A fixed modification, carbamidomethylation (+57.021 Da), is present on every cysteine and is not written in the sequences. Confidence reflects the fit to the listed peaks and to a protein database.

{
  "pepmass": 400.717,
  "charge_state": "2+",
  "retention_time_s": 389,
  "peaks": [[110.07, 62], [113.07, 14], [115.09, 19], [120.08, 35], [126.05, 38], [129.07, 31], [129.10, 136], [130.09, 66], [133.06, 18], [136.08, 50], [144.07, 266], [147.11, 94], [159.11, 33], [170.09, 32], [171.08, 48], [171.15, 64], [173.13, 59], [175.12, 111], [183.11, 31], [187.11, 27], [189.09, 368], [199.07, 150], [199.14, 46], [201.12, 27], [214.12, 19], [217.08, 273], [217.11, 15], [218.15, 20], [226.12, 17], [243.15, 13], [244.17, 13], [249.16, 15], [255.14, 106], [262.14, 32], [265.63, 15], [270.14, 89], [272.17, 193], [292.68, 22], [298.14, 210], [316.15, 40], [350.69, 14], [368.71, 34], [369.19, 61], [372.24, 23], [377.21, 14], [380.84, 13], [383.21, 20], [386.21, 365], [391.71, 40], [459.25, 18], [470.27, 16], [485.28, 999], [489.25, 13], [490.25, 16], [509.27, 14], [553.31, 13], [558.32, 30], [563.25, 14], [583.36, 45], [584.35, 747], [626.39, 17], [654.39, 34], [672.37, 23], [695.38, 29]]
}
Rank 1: DTVVNPR - 98%
Theoretical neutral mass: 799.4188 Da
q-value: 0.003
Precursor neutral mass: 799.419 Da
Stretches of unproven order: D1-T2
Annotation: 171.15 = int. VV-CO, 173.13 = int. TV-CO, 175.12 = y1, 183.11 = int. TV-H2O, 189.09 = a2, 199.07 = b2-H2O, 199.14 = int. VV, 201.12 = int. TV, 214.12 = int. VN, 217.08 = b2, 243.15 = y4(2+), 255.14 = y2-NH3, 272.17 = y2, 292.68 = y5(2+), 298.14 = b3-H2O, 316.15 = b3, 369.19 = y3-NH3, 386.21 = y3, 391.71 = p-H2O(2+), 485.28 = y4, 584.35 = y5

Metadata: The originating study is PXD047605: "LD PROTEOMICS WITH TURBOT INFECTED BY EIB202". Organism: Scophthalmus maximus. Recorded for this sample: material: liver lipid droplets; time: 48 hours post-injection; treatment: PBS injection (control). The proteins underwent trypsin digestion. Spectra were recorded on Q Exactive HF using HCD fragmentation.